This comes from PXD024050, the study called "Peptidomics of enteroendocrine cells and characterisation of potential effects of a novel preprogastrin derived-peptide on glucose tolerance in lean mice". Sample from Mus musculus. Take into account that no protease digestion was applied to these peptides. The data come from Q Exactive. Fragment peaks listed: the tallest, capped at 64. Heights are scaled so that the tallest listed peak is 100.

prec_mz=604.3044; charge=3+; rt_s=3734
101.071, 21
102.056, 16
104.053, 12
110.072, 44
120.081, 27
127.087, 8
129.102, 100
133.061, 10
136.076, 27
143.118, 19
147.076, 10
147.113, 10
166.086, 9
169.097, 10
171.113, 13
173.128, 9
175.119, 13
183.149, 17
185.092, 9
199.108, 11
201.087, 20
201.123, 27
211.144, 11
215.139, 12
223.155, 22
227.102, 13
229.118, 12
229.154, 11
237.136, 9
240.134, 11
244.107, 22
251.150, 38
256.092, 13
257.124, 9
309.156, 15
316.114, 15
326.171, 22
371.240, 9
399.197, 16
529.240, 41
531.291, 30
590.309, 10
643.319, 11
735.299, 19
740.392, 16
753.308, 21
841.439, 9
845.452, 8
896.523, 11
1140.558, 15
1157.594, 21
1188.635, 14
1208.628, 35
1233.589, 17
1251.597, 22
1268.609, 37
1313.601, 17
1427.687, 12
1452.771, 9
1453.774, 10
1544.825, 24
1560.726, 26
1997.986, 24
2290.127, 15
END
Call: HLYDPKLGTDQPLDQA - 90%
Share of listed intensity explained: 28% | Bonds covered: 4 of 15 | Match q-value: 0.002 | Protein: Calponin-1 (Cnn1, Q08091) | Residues: 187-202 | Organism: Mus musculus | Measured neutral mass: 1809.891 Da | Order taken from the database: H1-L2, Y3-D4, P5-D10, P12-A16
Fragment matches: Imm-H = 110.072; b4 = 529.240; b2 = 251.150; b11 = 1268.609; Imm-Y = 136.076; y14 = 1560.726; a2 = 223.155; b11-NH3 = 1251.597; Imm-Q = 101.071; y2-NH3 = 201.087; b10 = 1140.558; y3-NH3 = 316.114